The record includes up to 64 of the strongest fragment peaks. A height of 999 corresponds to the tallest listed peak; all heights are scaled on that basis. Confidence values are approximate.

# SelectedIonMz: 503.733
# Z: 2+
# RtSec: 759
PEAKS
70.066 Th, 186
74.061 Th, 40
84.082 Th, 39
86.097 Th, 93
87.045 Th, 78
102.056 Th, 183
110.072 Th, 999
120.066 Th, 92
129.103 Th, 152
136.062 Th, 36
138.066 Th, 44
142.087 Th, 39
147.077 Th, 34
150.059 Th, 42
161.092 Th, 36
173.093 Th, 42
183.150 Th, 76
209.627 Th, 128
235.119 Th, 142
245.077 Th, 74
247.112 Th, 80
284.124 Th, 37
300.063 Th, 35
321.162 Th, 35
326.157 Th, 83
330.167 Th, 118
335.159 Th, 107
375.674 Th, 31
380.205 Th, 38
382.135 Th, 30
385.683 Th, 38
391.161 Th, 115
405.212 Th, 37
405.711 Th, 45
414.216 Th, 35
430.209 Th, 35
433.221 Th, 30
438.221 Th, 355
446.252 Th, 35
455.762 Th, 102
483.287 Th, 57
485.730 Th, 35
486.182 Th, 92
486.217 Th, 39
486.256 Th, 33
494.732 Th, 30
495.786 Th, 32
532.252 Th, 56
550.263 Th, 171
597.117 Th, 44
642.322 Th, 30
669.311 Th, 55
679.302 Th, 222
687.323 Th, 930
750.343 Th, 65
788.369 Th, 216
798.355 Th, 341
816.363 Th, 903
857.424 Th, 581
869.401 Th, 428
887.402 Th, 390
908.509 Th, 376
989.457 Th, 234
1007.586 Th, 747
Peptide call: HPISDHEAT 50% or HPLSDHEAT 50%
Leucine and isoleucine cannot be told apart here.
Precursor neutral mass: 1005.451 Da
Fragment assignments, taking the likeliest candidate: [(120.066, "y1 +T"), (869.401, "y8"), (235.119, "b2 +HP"), (550.263, "b5 +ISD"), (687.323, "b6 +H"), (816.363, "b7 +E"), (887.402, "b8 +A"), (102.056, "y1-H2O"), (173.093, "y2-H2O"), (532.252, "b5-H2O"), (669.311, "b6-H2O"), (335.159, "b6-H2O++"), (798.355, "b7-H2O"), (788.369, "a7"), (494.732, "precursor-H2O++"), (382.135, "internal DHE"), (679.302, "internal PISDHE"), (70.066, "immonium P"), (74.061, "immonium T"), (86.097, "immonium L/I"), (110.072, "immonium H")]

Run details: This one is from Homo sapiens. The peptides were analyzed without enzymatic digestion. Source instrument: Q Exactive HF.